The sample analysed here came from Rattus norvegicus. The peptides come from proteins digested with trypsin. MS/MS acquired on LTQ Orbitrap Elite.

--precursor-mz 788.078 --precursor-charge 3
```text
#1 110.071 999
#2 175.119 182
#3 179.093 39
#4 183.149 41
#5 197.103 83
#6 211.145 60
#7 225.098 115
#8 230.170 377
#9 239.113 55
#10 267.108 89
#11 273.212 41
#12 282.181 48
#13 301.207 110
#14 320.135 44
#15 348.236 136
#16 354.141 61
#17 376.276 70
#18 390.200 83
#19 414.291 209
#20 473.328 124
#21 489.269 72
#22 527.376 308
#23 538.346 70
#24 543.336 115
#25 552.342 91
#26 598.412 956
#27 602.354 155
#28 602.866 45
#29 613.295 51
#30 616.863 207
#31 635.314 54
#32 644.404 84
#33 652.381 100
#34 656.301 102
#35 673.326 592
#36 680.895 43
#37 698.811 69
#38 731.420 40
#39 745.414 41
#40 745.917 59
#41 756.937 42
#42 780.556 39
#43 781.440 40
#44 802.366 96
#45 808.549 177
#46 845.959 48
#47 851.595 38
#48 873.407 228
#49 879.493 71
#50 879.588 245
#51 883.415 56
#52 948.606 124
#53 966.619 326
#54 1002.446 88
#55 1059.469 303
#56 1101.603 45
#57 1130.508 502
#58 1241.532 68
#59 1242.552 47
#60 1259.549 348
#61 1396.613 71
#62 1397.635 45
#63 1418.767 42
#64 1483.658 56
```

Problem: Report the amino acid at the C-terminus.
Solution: Arginine (R).

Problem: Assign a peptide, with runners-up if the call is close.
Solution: [TMT6plex]-ALLAPLASHEAGEAEPGSQER
Match confidence: 99%

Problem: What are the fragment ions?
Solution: Imm-H 110.071; y1 175.119; PL-CO internal 183.149; SH-CO internal 197.103; PL internal 211.145; SH internal 225.098; cleaved tag 230.170; HE-CO internal 239.113; HE internal 267.108; a1 273.212; LAP internal 282.181; b1 301.207; SHE internal 354.141; b2 414.291; b3 527.376; b9-H2O^2 543.336; b9^2 552.342; b4 598.412; b10^2 616.863; PLASHE internal 635.314; b11^2 652.381; y6-NH3 656.301; y6 673.326; b12^2 680.895; y13^2 698.811; b13^2 745.414; b13^2 iso1 745.917; a6 780.556; y7 802.366; b6 808.549; a7 851.595; y8 873.407; b7 879.588; b8-H2O 948.606; b8 966.619; y9 1002.446; y10 1059.469; y11 1130.508; y12-H2O 1241.532; y12 1259.549; y13 1396.613